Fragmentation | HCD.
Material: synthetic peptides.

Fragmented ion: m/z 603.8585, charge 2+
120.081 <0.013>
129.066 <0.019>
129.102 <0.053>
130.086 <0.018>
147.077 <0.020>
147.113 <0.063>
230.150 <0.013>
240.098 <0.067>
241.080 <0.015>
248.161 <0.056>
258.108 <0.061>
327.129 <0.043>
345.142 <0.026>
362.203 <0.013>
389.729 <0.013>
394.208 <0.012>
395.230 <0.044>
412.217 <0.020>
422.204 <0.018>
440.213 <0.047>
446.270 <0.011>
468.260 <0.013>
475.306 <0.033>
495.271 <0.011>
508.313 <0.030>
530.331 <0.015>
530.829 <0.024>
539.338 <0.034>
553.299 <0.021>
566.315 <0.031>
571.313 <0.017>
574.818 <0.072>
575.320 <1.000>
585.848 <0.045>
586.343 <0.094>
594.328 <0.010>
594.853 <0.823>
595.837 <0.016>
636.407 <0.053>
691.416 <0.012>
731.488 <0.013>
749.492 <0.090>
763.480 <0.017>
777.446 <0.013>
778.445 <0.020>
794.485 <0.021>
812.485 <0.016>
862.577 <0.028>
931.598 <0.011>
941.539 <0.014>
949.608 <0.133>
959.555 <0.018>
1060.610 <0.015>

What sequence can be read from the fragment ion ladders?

A neutral mass of 1205.702 Da follows from the precursor at m/z 603.8585 with charge 2+.

y series, read from the C-terminus, beginning at water plus a proton (19.018):
y1 147.113: +128.095 = K
y2 248.161: +101.048 = T
y3 395.230: +147.069 = F
y4 508.313: +113.083 = L/I
y5 636.407: +128.094 = K
y6 749.492: +113.085 = L/I
y7 862.577: +113.085 = L/I
y8 949.608: +87.031 = S
MH+ minus the last y ion: 257.10 = a gap (could be A + W, or C(+57.02) + P, or E + Q, in either order)

b series, N-terminal residue first, counted from a proton (1.007):
b2 258.108: +257.101 = a gap (could be A + W, or C(+57.02) + P, or E + Q, in either order)
b3 345.142: +87.034 = S
b5 571.313: +226.171 = a gap consistent with L/I + L/I
b7 812.485: +241.172 = a gap (could be K + L/I, in either order)
b8 959.555: +147.070 = F
b9 1060.610: +101.055 = T
The whole peptide (MH+ - H2O) lies 128.09 above the last b ion, matching K

That gives [gap 257.101]SLLKLFTK; these steps do not settle the rest. I and L are not distinguished.

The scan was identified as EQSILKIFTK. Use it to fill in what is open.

257.101 = EQ (calculated 257.101)
Its calculated mass is 1205.702 Da, and the precursor gives 1205.702.

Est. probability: 0.99
Labelled peaks: 594.853 is precursor-18^2+, 949.608 is y8, 749.492 is y6, 240.098 is b2-18, 147.113 is y1, 258.108 is b2, 248.161 is y2, 129.102 is y1-18, 636.407 is y5, 440.213 is b4-18, 395.230 is y3, 327.129 is b3-18, 539.338 is y9^2+, 475.306 is y8^2+, 508.313 is y4, 862.577 is y7, 345.142 is b3, 530.829 is y9-17^2+, 794.485 is b7-18, 553.299 is b5-18, 959.555 is b8, 130.086 is y1-17, 571.313 is b5, 812.485 is b7, 1060.610 is b9, 530.331 is y9-18^2+, 241.080 is b2-17, 941.539 is b8-18, 120.081 is imm(F), 230.150 is y2-18, 731.488 is y6-18, 931.598 is y8-18